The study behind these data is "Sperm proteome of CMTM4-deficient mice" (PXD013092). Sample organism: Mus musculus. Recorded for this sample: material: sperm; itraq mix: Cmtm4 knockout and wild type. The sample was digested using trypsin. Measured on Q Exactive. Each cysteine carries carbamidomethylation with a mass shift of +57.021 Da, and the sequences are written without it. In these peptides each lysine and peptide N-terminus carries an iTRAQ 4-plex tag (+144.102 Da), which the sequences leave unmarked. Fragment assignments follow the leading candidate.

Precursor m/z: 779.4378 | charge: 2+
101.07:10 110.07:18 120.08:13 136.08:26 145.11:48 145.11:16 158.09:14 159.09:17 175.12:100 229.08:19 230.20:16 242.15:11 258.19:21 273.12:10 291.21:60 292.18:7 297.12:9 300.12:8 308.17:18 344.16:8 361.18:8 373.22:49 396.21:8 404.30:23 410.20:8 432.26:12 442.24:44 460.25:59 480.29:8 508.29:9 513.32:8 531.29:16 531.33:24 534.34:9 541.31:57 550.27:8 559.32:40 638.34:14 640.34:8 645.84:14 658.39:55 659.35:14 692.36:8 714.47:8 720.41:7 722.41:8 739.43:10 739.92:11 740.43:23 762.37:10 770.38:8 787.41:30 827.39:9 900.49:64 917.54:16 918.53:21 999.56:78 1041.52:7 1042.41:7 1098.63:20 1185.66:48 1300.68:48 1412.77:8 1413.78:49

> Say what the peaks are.
* 175.12 = y1
* 361.18 = y3
* 531.29 = y5
* 659.35 = y6
* 787.41 = y7
* 900.49 = y8
* 999.56 = y9
* 1098.63 = y10
* 1185.66 = y11
* 1300.68 = y12
* 258.19 = b1
* 373.22 = b2
* 460.25 = b3
* 559.32 = b4
* 658.39 = b5
* 158.09 = y1-NH3
* 273.12 = y2-NH3
* 344.16 = y3-NH3
* 770.38 = y7-NH3
* 442.24 = b3-H2O
* 541.31 = b4-H2O
* 230.20 = a1
* 432.26 = a3
* 531.33 = a4
* 242.15 = int. LQ
* 101.07 = imm(Q)
* 145.11 = tag ion

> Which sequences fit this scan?
LDSVVLQQGLADR
Estimated confidence: high
Next best: none